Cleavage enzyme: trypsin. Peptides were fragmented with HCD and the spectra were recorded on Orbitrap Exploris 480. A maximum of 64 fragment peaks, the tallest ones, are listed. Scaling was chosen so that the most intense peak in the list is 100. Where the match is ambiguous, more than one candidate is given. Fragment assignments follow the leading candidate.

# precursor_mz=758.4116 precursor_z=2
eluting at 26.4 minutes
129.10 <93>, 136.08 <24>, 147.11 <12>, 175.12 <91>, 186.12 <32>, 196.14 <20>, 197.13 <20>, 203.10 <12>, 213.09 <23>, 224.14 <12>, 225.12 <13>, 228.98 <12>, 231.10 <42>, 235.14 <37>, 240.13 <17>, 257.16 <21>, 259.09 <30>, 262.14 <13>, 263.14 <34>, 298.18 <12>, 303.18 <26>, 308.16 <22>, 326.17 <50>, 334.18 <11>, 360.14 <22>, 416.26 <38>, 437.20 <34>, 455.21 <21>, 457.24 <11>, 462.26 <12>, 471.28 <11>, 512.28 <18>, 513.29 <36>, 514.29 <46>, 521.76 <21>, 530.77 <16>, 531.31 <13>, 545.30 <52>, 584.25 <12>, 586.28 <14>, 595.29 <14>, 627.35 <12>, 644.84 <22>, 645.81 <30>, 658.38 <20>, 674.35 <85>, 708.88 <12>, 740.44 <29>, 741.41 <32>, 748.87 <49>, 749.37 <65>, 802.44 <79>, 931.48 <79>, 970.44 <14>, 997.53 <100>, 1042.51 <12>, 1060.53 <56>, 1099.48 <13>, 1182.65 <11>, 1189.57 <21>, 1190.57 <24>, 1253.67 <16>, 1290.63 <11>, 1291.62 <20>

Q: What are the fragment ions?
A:
| m/z | ion |
|---|---|
| 147.11 | y_1+ |
| 262.14 | y_2+ |
| 462.26 | y_4+ |
| 658.38 | y_6+ |
| 997.53 | y_9+ |
| 1182.65 | y_11+ |
| 1253.67 | y_12+ |
| 627.35 | y_12++ |
| 708.88 | y_13++ |
| 263.14 | b_2+ |
| 334.18 | b_3+ |
| 129.10 | y_1-H2O+ |
| 235.14 | a_2+ |
| 136.08 | imm Y |

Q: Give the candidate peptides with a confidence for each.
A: VYAGKPQNPVSLDK, probability 99%